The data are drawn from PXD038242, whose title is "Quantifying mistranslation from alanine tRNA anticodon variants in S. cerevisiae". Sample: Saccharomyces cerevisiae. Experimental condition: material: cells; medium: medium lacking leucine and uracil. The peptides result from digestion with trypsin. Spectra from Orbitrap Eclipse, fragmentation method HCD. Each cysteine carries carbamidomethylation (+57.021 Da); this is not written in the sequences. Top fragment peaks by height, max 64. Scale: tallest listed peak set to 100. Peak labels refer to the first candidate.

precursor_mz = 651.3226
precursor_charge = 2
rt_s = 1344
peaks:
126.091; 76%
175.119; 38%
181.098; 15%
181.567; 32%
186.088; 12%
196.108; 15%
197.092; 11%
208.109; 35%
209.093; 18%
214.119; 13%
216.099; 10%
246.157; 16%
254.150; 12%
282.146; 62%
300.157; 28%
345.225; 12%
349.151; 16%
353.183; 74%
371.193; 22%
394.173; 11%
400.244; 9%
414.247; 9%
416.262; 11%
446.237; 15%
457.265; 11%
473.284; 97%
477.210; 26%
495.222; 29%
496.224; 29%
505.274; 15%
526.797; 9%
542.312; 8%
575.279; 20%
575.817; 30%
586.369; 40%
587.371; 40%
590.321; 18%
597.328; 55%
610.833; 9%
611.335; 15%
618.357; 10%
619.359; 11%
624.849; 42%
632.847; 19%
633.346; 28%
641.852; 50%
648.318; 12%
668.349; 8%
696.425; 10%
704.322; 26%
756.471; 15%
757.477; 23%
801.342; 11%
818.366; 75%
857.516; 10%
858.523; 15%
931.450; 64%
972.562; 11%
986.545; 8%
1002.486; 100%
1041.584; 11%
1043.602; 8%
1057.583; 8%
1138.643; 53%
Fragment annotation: 175.119 y_1 +R, 246.157 y_2 +A, 446.237 y_4 +AE, 575.279 y_5 +E, 704.322 y_6 +E, 818.366 y_7 +N, 931.450 y_8 +L, 1002.486 y_9 +A, 300.157 b_2 +EK[+42.0106], 371.193 b_3 +A, 801.342 y_7-NH3, 282.146 b_2-H2O, 353.183 b_3-H2O, 126.091 imm. K(ac)-NH3
Proposed peptide: EK[+42.0106]ALNEEAEAR (almost certain, 98%)
PTMs: acetylation on K2; Precursor mass error: +3.6 ppm; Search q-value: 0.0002; From protein: Large ribosomal subunit protein eL19A (RPL19A, P0CX82); Species: Saccharomyces cerevisiae; Residues whose order the peaks leave open: E1-K2, A8-E9